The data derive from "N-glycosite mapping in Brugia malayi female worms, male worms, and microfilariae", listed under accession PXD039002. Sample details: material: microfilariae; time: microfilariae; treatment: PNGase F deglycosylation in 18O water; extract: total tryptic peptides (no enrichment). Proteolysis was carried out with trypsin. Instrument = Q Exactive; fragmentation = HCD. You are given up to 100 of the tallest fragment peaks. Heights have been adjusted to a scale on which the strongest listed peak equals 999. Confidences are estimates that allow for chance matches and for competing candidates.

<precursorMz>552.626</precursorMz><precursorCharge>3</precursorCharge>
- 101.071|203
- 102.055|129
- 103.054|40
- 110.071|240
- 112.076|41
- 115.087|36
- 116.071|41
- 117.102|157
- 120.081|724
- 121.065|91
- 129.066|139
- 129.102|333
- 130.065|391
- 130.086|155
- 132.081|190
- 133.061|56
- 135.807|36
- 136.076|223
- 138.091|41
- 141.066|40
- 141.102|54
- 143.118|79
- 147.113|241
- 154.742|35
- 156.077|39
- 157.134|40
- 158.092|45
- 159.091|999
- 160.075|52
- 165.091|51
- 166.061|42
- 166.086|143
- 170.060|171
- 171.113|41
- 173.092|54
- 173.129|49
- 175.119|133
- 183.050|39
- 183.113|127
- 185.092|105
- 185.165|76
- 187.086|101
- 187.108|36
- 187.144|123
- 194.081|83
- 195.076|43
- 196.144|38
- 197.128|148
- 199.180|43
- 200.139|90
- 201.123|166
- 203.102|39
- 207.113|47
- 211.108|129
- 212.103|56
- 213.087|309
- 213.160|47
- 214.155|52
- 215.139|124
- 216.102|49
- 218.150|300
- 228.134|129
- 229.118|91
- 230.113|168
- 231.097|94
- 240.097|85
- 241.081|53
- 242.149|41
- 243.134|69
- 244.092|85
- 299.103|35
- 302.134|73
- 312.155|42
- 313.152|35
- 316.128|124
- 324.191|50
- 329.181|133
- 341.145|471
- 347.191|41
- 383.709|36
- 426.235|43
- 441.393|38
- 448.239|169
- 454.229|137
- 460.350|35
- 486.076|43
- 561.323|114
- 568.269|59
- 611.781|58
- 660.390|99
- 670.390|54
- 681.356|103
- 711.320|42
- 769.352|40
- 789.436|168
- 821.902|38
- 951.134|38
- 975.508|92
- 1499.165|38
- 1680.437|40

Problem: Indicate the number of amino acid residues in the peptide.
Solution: 14 residues long.

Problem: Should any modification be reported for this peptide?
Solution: No, there is none to report.

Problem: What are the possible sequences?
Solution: VQPDQLWEVLTEAK, 99%

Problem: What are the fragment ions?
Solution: 101.071 = imm(Q) | 102.055 = imm(E) | 129.102 = y1-H2O+ | 130.086 = y1-NH3+ | 147.113 = y1+ | 159.091 = imm(W) | 200.139 = a2+ | 201.123 = y2-NH3+ | 211.108 = b2-NH3+ | 218.150 = y2+ | 228.134 = b2+ | 302.134 = internal TEA | 329.181 = y3-H2O+ | 341.145 = internal QPD | 347.191 = y3+ | 448.239 = y4+ | 454.229 = internal PDQL | 561.323 = y5+ | 568.269 = b5+ | 660.390 = y6+ | 681.356 = b6+ | 769.352 = internal PDQLWE | 789.436 = y7+ | 975.508 = y8+

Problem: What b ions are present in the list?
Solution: b2, b5 and b6.

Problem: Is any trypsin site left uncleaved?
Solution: It has none.